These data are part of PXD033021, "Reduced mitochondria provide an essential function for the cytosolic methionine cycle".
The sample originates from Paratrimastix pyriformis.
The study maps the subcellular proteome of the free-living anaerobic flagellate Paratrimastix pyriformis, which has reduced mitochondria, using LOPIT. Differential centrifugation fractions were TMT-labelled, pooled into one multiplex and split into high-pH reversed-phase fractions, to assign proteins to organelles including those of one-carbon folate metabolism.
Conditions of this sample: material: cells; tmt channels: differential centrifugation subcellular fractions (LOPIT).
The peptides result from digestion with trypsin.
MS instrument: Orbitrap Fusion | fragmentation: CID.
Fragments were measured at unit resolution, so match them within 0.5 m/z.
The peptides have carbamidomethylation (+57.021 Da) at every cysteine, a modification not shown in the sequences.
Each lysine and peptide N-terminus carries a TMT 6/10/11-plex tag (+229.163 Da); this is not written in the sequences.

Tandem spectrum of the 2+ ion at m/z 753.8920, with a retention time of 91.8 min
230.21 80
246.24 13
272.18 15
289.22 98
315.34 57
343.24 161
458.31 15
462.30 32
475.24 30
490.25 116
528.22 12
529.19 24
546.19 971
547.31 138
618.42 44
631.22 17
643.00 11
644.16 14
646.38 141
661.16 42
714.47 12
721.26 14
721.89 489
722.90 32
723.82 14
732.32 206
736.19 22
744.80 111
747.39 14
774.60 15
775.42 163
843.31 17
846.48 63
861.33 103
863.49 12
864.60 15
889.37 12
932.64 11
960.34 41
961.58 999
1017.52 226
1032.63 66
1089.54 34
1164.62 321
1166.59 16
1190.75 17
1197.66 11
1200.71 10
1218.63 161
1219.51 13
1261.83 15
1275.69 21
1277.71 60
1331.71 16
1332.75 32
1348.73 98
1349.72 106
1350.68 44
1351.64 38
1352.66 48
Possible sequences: {"LFGVEADAGEGGR": "99%"}
Modifications: only the fixed ones
Calculated mass: 1505.7677 Da
Precursor error: +1.2 ppm
Intensity explained: 76%
Species: Paratrimastix pyriformis
Neutral mass: 1505.769 Da
Order not shown by the fragments: none
Peak annotations: y3 at 289.22 | a1 at 315.34 | b1 at 343.24 | a2 at 462.30 | y5 at 475.24 | b2 at 490.25 | y6 at 546.19 | b3 at 547.31 | a4 at 618.42 | b4 at 646.38 | y7 at 661.16 | y8 at 732.32 | precursor-H2O(2+) at 744.80 | b5 at 775.42 | b6 at 846.48 | y9 at 861.33 | y10 at 960.34 | b7 at 961.58 | y11 at 1017.52 | b8 at 1032.63 | b9 at 1089.54 | y12 at 1164.62 | b10 at 1218.63 | b10 13C at 1219.51 | b11 at 1275.69 | b12 at 1332.75